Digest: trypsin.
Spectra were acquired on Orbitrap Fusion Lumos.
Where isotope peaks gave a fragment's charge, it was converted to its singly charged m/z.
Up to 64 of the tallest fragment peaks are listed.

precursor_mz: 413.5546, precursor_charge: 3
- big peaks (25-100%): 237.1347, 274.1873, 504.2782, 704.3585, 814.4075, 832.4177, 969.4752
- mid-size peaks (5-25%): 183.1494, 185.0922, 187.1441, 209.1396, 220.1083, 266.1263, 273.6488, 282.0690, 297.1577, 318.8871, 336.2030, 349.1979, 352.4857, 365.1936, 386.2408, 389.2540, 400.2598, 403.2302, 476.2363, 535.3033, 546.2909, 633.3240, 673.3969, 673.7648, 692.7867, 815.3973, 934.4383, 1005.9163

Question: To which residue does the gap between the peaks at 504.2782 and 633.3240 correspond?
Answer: Here the gap is 129.0458, a match for glutamate (E) with its residue mass of 129.0426.

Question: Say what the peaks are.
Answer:
* 274.1873 = y2
* 403.2302 = y3
* 504.2782 = y4
* 633.3240 = y5
* 704.3585 = y6
* 832.4177 = y7
* 969.4752 = y8
* 535.3033 = b5
* 814.4075 = y7-18
* 815.3973 = y7-17
* 476.2363 = y8-18^2+
* 209.1396 = internal-VH-28
* 237.1347 = internal-VH
* 266.1263 = internal-HQ
* 336.2030 = internal-VVH
* 365.1936 = internal-VHQ

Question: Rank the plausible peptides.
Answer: AVVHQAETEVR [confident, 99%]

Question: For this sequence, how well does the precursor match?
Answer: A theoretical m/z of 413.5544 puts the error at +0.4 ppm.

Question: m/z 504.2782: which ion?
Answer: The signal at m/z 504.2782 corresponds to y4, namely the last 4 residues (TEVR), charge 1+.

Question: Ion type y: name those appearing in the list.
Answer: y2, y3, y4, y5, y6, y7 and y8.

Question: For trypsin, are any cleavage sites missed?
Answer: No, none.